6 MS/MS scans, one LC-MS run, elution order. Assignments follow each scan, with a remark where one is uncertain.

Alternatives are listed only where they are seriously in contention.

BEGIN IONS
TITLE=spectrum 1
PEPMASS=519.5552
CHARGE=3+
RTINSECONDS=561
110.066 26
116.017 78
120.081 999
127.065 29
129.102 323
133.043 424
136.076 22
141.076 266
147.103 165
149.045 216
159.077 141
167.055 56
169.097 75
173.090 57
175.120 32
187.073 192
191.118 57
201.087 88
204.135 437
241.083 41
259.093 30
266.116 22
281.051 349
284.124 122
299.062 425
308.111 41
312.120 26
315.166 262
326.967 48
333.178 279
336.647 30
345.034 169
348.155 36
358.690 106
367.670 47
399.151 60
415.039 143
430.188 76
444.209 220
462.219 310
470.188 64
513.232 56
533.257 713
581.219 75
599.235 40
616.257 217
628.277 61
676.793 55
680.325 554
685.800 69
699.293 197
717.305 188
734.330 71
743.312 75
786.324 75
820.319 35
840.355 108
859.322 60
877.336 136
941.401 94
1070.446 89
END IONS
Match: ADDK[+57.0215]ETC[+57.0215]FAEEGK
Confidence: 70%
Lower-ranked matches: something unlisted [30%]
Explained peaks: 204.135 is y2+ | 333.178 is y3+ | 462.219 is y4+ | 533.257 is y5+ | 680.325 is y6+ | 840.355 is y7+ | 941.401 is y8+ | 1070.446 is y9+ | 685.800 is y11++ | 743.312 is y12++ | 187.073 is b2+ | 616.257 is b5+ | 717.305 is b6+ | 877.336 is b7+ | 129.102 is y1-H2O+ | 315.166 is y3-H2O+ | 444.209 is y4-H2O+ | 676.793 is y11-H2O++ | 470.188 is b4-NH3+ | 599.235 is b5-NH3+ | 699.293 is b6-H2O+ | 859.322 is b7-H2O+ | 159.077 is a2+ | 173.090 is internal AE-CO | 201.087 is internal AE | 241.083 is internal EE-H2O | 259.093 is internal EE | 348.155 is internal FAE | 120.081 is Imm-F | 133.043 is Imm-C(cam)

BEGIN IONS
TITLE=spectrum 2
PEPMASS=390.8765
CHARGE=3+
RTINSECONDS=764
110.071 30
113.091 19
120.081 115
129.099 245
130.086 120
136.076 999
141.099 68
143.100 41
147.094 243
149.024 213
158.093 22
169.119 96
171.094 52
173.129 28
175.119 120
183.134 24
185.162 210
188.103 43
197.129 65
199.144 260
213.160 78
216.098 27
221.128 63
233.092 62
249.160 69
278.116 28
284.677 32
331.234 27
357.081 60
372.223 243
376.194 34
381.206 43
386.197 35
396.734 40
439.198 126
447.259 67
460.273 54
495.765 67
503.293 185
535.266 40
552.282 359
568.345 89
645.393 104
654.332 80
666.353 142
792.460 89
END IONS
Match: YNTFK[+57.0215]EALK
Confidence: 75%
Lower-ranked matches: something unlisted [25%]
Explained peaks: 331.234 is y3+ | 460.273 is y4+ | 645.393 is y5+ | 792.460 is y6+ | 396.734 is y6++ | 447.259 is y7++ | 278.116 is b2+ | 130.086 is y1-NH3+ | 495.765 is y8-NH3++ | 120.081 is Imm-F | 136.076 is Imm-Y

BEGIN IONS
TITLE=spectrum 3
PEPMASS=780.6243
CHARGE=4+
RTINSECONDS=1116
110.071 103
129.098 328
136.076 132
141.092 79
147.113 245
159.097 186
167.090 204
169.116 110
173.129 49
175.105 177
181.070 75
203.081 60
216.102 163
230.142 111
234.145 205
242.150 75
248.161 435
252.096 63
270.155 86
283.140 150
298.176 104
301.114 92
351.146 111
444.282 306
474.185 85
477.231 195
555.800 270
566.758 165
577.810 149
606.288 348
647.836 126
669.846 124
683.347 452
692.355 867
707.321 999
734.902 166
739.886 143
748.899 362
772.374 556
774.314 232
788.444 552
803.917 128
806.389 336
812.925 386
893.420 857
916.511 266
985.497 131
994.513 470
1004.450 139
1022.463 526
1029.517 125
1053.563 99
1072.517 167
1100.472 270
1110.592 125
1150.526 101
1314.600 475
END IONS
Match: unidentified

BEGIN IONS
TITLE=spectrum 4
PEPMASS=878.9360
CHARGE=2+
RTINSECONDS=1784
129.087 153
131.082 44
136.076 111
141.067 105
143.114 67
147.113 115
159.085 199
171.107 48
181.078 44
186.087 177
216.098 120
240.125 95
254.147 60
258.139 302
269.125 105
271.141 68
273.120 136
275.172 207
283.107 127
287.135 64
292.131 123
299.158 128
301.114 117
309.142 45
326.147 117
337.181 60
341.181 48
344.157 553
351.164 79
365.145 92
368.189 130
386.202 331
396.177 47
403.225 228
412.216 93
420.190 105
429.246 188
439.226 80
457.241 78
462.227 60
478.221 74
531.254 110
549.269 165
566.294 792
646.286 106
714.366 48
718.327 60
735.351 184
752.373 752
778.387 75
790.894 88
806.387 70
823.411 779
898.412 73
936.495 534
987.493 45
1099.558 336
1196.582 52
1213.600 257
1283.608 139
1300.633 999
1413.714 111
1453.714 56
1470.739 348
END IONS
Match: ASQGISNYLAWYQQK
Confidence: 99%
Lower-ranked matches: none found
Formula: C80H117N21O24; Order not shown by the fragments: A1-Q3, Y12-Q13
Explained peaks: 147.113 is y1+ | 275.172 is y2+ | 566.294 is y4+ | 752.373 is y5+ | 823.411 is y6+ | 936.495 is y7+ | 1099.558 is y8+ | 1213.600 is y9+ | 1300.633 is y10+ | 1413.714 is y11+ | 1470.739 is y12+ | 287.135 is b3+ | 344.157 is b4+ | 457.241 is b5+ | 386.202 is y3-NH3+ | 549.269 is y4-NH3+ | 735.351 is y5-NH3+ | 806.387 is y6-NH3+ | 1196.582 is y9-NH3+ | 1283.608 is y10-NH3+ | 1453.714 is y12-NH3+ | 790.894 is y13-H2O++ | 141.067 is b2-H2O+ | 269.125 is b3-H2O+ | 326.147 is b4-H2O+ | 439.226 is b5-H2O+ | 987.493 is b10-H2O+ | 131.082 is a2+ | 429.246 is a5+ | 186.087 is internal QG | 216.098 is internal SQ | 273.120 is internal SQG | 292.131 is internal YQ | 365.145 is internal SNY | 420.190 is internal YQQ | 136.076 is Imm-Y

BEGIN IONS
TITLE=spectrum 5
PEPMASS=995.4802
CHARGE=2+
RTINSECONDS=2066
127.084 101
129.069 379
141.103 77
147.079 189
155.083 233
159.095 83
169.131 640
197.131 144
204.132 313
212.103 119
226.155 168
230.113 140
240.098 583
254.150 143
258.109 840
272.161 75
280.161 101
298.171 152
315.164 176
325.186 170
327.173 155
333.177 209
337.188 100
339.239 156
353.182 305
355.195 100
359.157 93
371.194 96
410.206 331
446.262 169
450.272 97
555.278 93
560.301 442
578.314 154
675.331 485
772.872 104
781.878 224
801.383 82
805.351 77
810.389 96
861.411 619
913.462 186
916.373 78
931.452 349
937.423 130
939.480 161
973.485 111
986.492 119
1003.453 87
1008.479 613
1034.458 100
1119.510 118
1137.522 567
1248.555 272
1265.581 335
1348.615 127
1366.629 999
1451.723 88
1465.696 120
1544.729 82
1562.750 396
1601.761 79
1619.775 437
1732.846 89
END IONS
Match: EQLGPVTQEFWDNLEK[+57.0215]
Confidence: 60%
Lower-ranked matches: EQLGPVTQEFWDNLE[+57.0215]K [15%]; something unlisted [25%]
Explained peaks (first sequence): 204.132 is y1+ | 333.177 is y2+ | 446.262 is y3+ | 560.301 is y4+ | 675.331 is y5+ | 861.411 is y6+ | 1008.479 is y7+ | 1137.522 is y8+ | 1265.581 is y9+ | 1366.629 is y10+ | 1465.696 is y11+ | 1562.750 is y12+ | 781.878 is y12++ | 1619.775 is y13+ | 810.389 is y13++ | 1732.846 is y14+ | 258.109 is b2+ | 371.194 is b3+ | 315.164 is y2-H2O+ | 1119.510 is y8-H2O+ | 1248.555 is y9-NH3+ | 1348.615 is y10-H2O+ | 772.872 is y12-H2O++ | 1601.761 is y13-H2O+ | 801.383 is y13-H2O++ | 240.098 is b2-H2O+ | 353.182 is b3-H2O+ | 410.206 is b4-H2O+ | 230.113 is a2+ | 155.083 is internal GP | 197.131 is internal PV | 254.150 is internal GPV | 359.157 is internal TQE | 555.278 is internal PVTQE

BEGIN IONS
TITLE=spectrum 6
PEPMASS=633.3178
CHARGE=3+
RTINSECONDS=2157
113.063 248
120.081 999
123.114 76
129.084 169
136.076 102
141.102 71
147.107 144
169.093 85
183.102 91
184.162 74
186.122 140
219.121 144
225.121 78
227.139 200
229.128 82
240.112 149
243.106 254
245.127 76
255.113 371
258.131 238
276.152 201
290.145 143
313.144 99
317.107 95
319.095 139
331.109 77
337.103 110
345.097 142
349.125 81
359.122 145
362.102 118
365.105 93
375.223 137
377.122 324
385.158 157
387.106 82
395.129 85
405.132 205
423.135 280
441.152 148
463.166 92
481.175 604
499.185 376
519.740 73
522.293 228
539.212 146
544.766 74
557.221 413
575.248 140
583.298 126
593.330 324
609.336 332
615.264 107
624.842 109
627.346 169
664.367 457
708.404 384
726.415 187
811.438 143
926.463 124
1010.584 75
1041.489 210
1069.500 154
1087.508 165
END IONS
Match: EQLK[+57.0215]AVMDDFAAFVEK
Confidence: 30%
Lower-ranked matches: [+57.0215]-EQLKAVMDDFAAFVEK [25%]; E[+57.0215]QLKAVMDDFAAFVEK [15%]; something unlisted [30%]
Explained peaks (first sequence): 276.152 is y2+ | 375.223 is y3+ | 522.293 is y4+ | 593.330 is y5+ | 664.367 is y6+ | 811.438 is y7+ | 926.463 is y8+ | 1041.489 is y9+ | 627.346 is b5+ | 726.415 is b6+ | 1087.508 is b9+ | 609.336 is b5-H2O+ | 708.404 is b6-H2O+ | 1069.500 is b9-H2O+ | 362.102 is internal MDD | 120.081 is Imm-F

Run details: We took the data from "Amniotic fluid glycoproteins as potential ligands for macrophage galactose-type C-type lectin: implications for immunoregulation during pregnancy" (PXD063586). Taxon: Homo sapiens. The study tests whether human amniotic fluid glycoproteins bind the macrophage galactose-type C-type lectin (MGL, CLEC10A), a possible immunoregulatory route during pregnancy. Amniotic fluid proteins were isolated by MGL pull-down and by the GalNAc-binding lectins WFL and VVL, and identified by LC-MS/MS. MGL-isolated proteins were also separated by gel into fractions. Recorded for this sample: material: amniotic fluid. The digesting enzyme was trypsin. Instrument of acquisition: Orbitrap Exploris 480.